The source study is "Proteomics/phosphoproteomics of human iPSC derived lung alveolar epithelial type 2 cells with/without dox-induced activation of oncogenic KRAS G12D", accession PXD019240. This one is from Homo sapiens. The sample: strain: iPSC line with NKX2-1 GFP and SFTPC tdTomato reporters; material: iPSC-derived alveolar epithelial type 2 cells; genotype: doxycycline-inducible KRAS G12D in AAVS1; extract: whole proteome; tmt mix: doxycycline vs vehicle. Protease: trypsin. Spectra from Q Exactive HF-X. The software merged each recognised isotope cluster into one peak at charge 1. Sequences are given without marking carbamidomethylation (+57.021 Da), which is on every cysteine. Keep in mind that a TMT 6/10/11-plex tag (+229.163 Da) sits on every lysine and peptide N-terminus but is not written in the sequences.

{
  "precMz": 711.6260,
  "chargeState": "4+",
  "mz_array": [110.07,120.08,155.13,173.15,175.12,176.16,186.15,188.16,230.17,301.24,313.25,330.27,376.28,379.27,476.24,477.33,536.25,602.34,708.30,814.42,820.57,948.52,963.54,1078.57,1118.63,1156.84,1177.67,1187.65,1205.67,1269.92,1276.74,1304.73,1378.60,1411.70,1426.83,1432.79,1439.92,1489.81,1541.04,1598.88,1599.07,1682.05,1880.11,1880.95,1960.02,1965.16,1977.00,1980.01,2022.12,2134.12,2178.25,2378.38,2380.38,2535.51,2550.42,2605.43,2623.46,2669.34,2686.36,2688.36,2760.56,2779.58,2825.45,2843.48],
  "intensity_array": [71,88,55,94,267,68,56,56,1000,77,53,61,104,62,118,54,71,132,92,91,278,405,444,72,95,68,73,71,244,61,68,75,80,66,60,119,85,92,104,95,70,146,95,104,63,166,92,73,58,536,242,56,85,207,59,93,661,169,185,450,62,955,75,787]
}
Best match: MDRIM[Oxidation]ESHLRAAEILYYFALR, low / M[Oxidation]DRIMESHLRAAEILYYFALR, very low
Measured neutral mass: 2842.475 Da
Labelled peaks (best match):
* 110.07 = H immonium
* 120.08 = F immonium
* 175.12 = y1
* 230.17 = intact tag
* 476.24 = b2
* 1187.65 = y9
* 1598.88 = y13
* 1880.95 = b14-H2O
* 2669.34 = b20
* 2843.48 = prec